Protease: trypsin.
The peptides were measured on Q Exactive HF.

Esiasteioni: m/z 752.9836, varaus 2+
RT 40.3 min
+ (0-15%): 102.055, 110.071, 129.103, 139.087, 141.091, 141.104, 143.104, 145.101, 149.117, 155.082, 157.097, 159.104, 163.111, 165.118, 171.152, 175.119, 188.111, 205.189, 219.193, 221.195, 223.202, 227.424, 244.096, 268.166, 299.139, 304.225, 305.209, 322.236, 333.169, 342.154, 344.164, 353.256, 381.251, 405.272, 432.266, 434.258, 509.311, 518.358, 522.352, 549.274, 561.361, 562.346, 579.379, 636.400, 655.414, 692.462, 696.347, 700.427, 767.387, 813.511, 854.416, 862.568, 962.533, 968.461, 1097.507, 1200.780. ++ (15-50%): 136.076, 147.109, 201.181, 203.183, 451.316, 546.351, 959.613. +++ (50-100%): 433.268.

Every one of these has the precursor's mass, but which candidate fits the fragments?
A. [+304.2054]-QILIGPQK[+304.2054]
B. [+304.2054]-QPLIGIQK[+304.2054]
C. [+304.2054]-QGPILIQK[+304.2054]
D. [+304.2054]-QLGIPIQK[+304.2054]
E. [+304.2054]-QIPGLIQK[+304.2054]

E, that is, [+304.2054]-QIPGLIQK[+304.2054]. Looking at matched b and y ions, we get 5 for A, 6 for B, 6 for C, 7 for D and 9 for E.

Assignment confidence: 0.99
Assignments:
451.316 y1
579.379 y2
692.462 y3
862.568 y5
959.613 y6
433.268 b1
546.351 b2
700.427 b4
813.511 b5
561.361 y2-H2O
562.346 y2-NH3
405.272 a1
518.358 a2
155.082 int PG
268.166 int IPG
381.251 int IPGL